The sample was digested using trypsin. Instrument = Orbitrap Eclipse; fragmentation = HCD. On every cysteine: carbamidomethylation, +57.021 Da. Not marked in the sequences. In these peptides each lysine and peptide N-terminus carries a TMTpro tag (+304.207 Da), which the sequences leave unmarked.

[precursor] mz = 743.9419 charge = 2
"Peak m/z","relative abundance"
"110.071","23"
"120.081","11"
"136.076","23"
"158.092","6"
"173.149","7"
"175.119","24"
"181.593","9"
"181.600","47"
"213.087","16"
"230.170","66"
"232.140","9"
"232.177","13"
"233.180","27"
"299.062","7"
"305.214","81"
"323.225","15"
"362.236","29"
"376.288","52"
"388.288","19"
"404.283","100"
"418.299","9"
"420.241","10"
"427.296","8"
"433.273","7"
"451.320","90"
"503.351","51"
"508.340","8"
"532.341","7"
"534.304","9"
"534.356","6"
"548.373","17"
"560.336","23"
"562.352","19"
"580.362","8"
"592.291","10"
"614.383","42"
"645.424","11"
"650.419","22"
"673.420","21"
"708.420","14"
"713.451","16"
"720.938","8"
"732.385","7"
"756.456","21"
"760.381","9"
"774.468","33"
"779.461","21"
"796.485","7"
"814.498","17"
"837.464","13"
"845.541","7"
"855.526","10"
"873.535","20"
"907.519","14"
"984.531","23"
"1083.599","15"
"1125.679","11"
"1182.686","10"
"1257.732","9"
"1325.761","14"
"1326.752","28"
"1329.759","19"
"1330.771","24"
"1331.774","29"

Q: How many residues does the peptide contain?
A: The peptide has 7 residues.

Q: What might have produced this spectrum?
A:
1) VVFEQT(+27.99)K | 90%

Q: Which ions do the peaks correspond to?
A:
* 120.081 = F immonium
* 305.214 = tag ion
* 376.288 = a1
* 404.283 = b1
* 451.320 = y1
* 503.351 = b2
* 562.352 = y2-H2O
* 580.362 = y2
* 650.419 = b3
* 708.420 = y3
* 779.461 = b4
* 837.464 = y4
* 907.519 = b5
* 984.531 = y5
* 1083.599 = y6

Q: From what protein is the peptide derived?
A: Triosephosphate isomerase (Tpi1, P17751), residues 143 to 149.

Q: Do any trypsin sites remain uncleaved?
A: Zero missed sites.

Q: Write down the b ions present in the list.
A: b1, b2, b3, b4 and b5.